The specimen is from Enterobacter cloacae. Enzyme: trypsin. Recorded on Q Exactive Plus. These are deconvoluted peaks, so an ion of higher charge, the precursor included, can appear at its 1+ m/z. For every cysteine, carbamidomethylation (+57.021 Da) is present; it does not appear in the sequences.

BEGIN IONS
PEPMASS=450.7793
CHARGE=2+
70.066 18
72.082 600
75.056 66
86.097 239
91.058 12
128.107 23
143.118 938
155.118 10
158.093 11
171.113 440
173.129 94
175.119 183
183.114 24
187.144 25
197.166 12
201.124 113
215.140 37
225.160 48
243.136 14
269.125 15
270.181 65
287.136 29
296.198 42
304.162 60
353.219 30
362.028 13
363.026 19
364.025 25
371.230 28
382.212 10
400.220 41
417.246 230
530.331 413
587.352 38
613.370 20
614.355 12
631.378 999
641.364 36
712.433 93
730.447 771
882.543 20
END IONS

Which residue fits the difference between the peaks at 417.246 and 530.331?
They sit 113.085 apart, and that matches leucine or isoleucine (L/I) (residue mass 113.084).

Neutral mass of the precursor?
Neutral mass: 899.544 Da; formula: (m/z − 1.00728) × 2.

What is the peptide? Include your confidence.
* GIVTLLER (near certain)

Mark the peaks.
imm V = 72.082 | imm L/I = 86.097 | a2 = 143.118 | y1-NH3 = 158.093 | b2 = 171.113 | internal-VT-CO = 173.129 | y1 = 175.119 | internal-VT-H2O = 183.114 | internal-TL-CO = 187.144 | internal-VT = 201.124 | internal-TL = 215.140 | internal-LE = 243.136 | b3 = 270.181 | y2-NH3 = 287.136 | y2 = 304.162 | b4-H2O = 353.219 | b4 = 371.230 | y3-NH3 = 400.220 | y3 = 417.246 | y4 = 530.331 | y5-H2O = 613.370 | y5-NH3 = 614.355 | y5 = 631.378 | y6-H2O = 712.433 | y6 = 730.447

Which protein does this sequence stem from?
Bifunctional protein FolD (folD, A0A427KPL3), residues 145 to 152.